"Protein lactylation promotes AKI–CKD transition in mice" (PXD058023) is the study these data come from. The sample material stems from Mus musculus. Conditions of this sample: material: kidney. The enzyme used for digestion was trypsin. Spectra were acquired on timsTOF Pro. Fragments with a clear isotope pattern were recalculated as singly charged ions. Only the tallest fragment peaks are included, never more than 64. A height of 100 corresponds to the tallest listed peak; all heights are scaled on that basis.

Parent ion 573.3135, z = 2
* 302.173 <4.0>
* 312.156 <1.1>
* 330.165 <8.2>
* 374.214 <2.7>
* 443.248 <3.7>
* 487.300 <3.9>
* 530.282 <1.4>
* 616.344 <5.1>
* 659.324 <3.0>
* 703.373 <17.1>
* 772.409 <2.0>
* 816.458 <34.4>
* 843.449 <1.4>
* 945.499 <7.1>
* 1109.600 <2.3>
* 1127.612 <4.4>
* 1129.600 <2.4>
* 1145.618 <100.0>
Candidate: K(lac)ELSEIAQR
ID confidence: 0.90
Modified residues: lactylation on K1
Elemental formula: C48H84N14O18
Precursor mass error: +3.2 ppm
Share of listed intensity explained: 96%
Bonds covered: 7 of 8
Protein: Fructose-bisphosphate aldolase B (Aldob, Q91Y97)
Position in protein: 14-22
Organism: Mus musculus
Observed mass: 1144.612 Da
Order taken from the database: Q8-R9
Explained peaks: 1145.618 precursor | 816.458 y(7) | 703.373 y(6) | 330.165 b(2) | 945.499 y(8) | 616.344 y(5) | 302.173 a(2) | 487.300 y(4) | 443.248 b(3) | 659.324 b(5) | 374.214 y(3) | 772.409 b(6) | 530.282 b(4) | 843.449 b(7) | 312.156 b(2)-18